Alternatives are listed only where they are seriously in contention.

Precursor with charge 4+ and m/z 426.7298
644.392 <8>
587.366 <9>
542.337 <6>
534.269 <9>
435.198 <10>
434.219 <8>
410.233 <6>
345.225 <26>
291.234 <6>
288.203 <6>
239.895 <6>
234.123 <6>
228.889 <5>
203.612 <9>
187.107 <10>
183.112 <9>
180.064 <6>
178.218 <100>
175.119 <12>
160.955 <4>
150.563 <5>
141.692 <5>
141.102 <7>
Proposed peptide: QVSHVFTNFGK[+114.0429]GIR
Estimated probability: 90%
Theoretical neutral mass: 1702.8903 Da; Precursor mass error: -0.1 ppm; Intensity explained: 31%; Backbone bonds with an ion: 5 of 13; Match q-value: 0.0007; Residues whose order the peaks leave open: Q1-F9
Fragment ions: 175.12: y1 | 288.20: y2 | 345.23: y3 | 434.22: b4-H2O | 435.20: b4-NH3 | 534.27: b5-NH3 | 587.37: y4 | 644.39: y5

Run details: Origin (species): Homo sapiens. Sample details: strain: HEK293T; material: cells; genotype: mysterin RING finger mutant (H4014N) overexpression; extract: K-ε-GG ubiquitin remnant peptide enrichment. The proteins underwent trypsin digestion. Spectra from Orbitrap Fusion Lumos, fragmentation method HCD.